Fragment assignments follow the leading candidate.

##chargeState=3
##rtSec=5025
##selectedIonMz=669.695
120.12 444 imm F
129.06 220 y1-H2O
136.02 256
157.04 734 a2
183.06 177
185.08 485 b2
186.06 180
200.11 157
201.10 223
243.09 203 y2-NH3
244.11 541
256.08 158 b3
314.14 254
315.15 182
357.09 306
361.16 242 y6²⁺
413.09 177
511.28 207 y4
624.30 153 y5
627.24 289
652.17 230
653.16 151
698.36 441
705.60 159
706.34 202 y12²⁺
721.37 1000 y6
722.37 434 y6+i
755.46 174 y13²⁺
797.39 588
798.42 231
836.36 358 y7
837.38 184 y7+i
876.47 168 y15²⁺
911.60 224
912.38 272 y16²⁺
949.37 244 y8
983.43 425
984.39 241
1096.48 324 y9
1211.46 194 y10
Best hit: AIANQVAQDFLDPLGH[+57.0215]LK (prob. 0.70) / something else (prob. 0.30)
Precursor neutral mass: 2006.063 Da

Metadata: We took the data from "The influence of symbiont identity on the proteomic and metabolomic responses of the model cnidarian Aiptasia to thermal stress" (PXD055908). The sample under study is from Exaiptasia diaphana. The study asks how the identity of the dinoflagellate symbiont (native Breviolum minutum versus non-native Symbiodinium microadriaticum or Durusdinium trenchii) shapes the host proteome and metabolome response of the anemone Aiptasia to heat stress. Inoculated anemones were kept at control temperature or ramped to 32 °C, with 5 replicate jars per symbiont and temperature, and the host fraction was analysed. Sample details: material: host tissue fraction (symbionts removed). Digestion protease: trypsin. Acquisition details: instrument Orbitrap Fusion Lumos, fragmentation HCD. Fragment masses are of low resolution, good to about 0.5 m/z.